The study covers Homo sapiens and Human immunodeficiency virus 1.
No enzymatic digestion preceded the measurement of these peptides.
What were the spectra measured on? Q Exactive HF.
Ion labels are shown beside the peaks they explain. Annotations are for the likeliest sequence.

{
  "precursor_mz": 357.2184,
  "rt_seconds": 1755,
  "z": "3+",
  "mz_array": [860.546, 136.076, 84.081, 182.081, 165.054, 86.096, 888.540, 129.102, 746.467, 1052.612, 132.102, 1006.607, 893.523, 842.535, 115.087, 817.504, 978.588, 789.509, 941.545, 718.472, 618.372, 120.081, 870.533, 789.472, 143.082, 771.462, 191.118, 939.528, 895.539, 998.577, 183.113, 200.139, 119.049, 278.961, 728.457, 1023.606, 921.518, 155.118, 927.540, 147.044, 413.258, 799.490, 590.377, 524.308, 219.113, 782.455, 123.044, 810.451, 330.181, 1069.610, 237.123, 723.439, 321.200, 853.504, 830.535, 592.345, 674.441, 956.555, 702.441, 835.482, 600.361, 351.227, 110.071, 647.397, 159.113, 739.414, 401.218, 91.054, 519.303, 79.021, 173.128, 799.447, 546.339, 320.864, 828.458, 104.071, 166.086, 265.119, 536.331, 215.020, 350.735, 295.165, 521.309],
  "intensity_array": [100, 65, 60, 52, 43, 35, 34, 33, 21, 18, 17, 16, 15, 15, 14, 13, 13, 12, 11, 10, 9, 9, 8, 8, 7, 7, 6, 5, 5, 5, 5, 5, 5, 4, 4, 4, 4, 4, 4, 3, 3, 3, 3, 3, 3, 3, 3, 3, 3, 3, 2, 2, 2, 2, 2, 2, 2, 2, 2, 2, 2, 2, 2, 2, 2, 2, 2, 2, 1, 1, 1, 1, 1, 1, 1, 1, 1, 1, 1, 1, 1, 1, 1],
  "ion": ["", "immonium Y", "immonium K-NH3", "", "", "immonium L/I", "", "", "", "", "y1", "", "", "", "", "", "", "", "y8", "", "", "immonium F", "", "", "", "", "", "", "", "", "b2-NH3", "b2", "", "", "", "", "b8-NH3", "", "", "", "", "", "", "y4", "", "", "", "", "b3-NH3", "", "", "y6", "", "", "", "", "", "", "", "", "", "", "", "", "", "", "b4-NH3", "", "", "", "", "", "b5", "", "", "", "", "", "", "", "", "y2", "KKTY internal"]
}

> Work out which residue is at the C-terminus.
L/I, that is, leucine or isoleucine.

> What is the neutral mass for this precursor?
The calculation (m/z − 1.00728) × 3 returns 1068.633 Da.

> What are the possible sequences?
* KAFAKKTYL 0.99
Probable second peptide in the scan: AAKKRFSVY/3 at m/z 357.21, with 143.082 is b2 | 182.081 is y1 | 702.441 is b6 | 789.472 is b7 | 799.447 is y6 | 888.540 is b8 | 927.540 is y7 | 998.577 is y8